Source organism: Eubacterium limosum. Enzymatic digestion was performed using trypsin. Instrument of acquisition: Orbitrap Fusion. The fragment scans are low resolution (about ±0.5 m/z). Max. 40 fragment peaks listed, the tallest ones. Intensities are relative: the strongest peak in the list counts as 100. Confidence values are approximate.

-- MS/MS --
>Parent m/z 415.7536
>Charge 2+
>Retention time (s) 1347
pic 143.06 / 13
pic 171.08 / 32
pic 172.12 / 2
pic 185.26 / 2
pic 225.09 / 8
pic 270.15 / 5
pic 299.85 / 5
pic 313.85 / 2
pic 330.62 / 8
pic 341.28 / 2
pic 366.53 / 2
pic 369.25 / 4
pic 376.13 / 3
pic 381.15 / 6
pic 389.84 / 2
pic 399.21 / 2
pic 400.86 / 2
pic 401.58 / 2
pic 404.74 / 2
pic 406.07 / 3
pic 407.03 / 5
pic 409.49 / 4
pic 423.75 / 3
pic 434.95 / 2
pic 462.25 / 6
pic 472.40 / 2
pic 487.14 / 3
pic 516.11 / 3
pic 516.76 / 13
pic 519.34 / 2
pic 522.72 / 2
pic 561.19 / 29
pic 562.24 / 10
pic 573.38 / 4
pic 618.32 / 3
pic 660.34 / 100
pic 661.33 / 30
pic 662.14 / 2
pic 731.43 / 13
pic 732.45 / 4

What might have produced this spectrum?
VAVVDTVK
Confidence: confident

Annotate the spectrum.
| m/z | ion |
|---|---|
| 462.25 | y4 |
| 561.19 | y5 |
| 660.34 | y6 |
| 330.62 | y6^2 |
| 731.43 | y7 |
| 171.08 | b2 |
| 270.15 | b3 |
| 369.25 | b4 |
| 143.06 | a2 |
| 562.24 | y5+i |
| 661.33 | y6+i |
| 732.45 | y7+i |

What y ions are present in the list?
y4, y5, y6 and y7.

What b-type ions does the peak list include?
b2, b3 and b4.

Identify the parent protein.
FprA family A-type flavoprotein (B2M23_13885, A0AAC9QVL5), residues 46 to 53 (not unique: other genes encoding it, 2).

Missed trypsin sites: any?
Zero missed sites.